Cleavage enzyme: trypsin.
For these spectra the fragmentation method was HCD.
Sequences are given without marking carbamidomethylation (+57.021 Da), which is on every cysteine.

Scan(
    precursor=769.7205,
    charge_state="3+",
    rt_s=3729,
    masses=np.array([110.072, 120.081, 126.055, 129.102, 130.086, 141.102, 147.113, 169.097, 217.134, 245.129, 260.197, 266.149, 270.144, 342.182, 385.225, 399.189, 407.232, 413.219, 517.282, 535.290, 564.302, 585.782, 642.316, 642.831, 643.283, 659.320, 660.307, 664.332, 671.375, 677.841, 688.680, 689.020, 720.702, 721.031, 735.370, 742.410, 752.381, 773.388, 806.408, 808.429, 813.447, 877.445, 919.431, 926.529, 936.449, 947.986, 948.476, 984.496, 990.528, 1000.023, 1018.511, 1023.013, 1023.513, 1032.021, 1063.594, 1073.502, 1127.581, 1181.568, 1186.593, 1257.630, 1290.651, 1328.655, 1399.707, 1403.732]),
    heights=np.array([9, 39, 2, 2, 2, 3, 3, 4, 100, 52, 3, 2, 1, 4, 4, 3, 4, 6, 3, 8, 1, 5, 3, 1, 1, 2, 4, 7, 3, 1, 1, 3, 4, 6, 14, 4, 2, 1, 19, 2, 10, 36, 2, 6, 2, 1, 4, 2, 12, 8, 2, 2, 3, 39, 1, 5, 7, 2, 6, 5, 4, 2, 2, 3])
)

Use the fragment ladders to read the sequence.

Precursor m/z 769.7205 at 3+ works out to 2306.140 Da neutral mass.

Reading from the C-terminal end, the y series starts at water plus a proton (19.018):
y1 147.113: +128.095 = K
y2 260.197: +113.084 = L/I
y3 407.232: +147.035 = M(+15.99)
y4 535.290: +128.058 = Q
y5 664.332: +129.042 = E
y6 735.370: +71.038 = A
y7 806.408: +71.038 = A
y8 877.445: +71.037 = A
y9 990.528: +113.083 = L/I
y10 1127.581: +137.053 = H
y11 1290.651: +163.070 = Y
y12 1403.732: +113.081 = L/I
Going from the last y ion to the whole peptide (MH+): 903.41 = a gap (residues unknown)

b-ion ladder, read starting at the N-terminus, from a single proton (1.007):
b2 245.129: +244.122 = possibly F + P, or L/I + M (order not shown)
b3 342.182: +97.053 = P
b4 413.219: +71.037 = A

From b 413.219, y 1403.732 and the neutral mass: 491.20 = a gap (residues unknown)

Result: <gap 244.122>PA<gap 491.20>LYHLAAAEQM(+15.99)LK, incomplete where a mass is shown. Read L as L or I.

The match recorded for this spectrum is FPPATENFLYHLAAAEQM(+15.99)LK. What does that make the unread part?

244.122: FP, 244.121 by calculation
491.20: TENF, 491.202 by calculation
The peptide's calculated mass is 2306.141 Da.

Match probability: 99%
Ions assigned: y1 = 147.11 | y2 = 260.20 | y3 = 407.23 | y4 = 535.29 | y5 = 664.33 | y6 = 735.37 | y7 = 806.41 | y8 = 877.45 | y9 = 990.53 | y10 = 1127.58 | y10 2+ = 564.30 | y11 = 1290.65 | y12 = 1403.73 | y18 2+ = 1032.02 | y19 3+ = 720.70 | b2 = 245.13 | b3 = 342.18 | b4 = 413.22 | b11 2+ = 659.32 | y1-H2O = 129.10 | y1-NH3 = 130.09 | y4-H2O = 517.28 | y6-CH4SO = 671.38 | y7-CH4SO = 742.41 | y8-CH4SO = 813.45 | y9-CH4SO = 926.53 | y10-CH4SO = 1063.59 | y18-CH4SO 2+ = 1000.02 | y18-H2O 2+ = 1023.01 | y18-NH3 2+ = 1023.51 | a2 = 217.13 | a4 = 385.23 | internal-PA-CO = 141.10 | internal-PA = 169.10 | internal-PPA = 266.15 | internal-PAT = 270.14 | internal-PATE = 399.19 | immonium H = 110.07 | immonium F = 120.08 | y19 3+ M+1 = 721.03